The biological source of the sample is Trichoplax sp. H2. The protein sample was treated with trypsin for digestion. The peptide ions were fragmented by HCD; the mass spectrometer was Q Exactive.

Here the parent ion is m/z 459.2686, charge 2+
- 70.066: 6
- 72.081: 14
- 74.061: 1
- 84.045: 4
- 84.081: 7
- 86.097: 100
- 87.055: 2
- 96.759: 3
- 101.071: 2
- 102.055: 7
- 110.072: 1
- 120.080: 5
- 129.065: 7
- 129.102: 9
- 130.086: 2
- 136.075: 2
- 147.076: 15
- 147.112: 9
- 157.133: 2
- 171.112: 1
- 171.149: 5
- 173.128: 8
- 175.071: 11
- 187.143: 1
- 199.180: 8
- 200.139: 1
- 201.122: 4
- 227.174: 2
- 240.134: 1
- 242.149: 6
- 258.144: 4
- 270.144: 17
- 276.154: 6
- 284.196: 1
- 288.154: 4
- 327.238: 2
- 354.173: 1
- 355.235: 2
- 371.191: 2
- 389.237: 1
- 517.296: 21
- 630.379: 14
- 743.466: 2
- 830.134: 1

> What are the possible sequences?
SSLLQIKE
Estimated probability: 99%

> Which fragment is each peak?
276.15 -> y2; 389.24 -> y3; 517.30 -> y4; 630.38 -> y5; 743.47 -> y6; 175.07 -> b2; 288.15 -> b3; 258.14 -> y2-18; 270.14 -> b3-18; 147.08 -> a2; 173.13 -> internal SL-28; 199.18 -> internal LL-28; 201.12 -> internal SL; 227.17 -> internal LL; 242.15 -> internal LQ; 355.24 -> internal LLQ; 84.05 -> immonium E-18; 84.08 -> immonium K-17; 86.10 -> immonium L/I; 101.07 -> immonium Q; 102.06 -> immonium E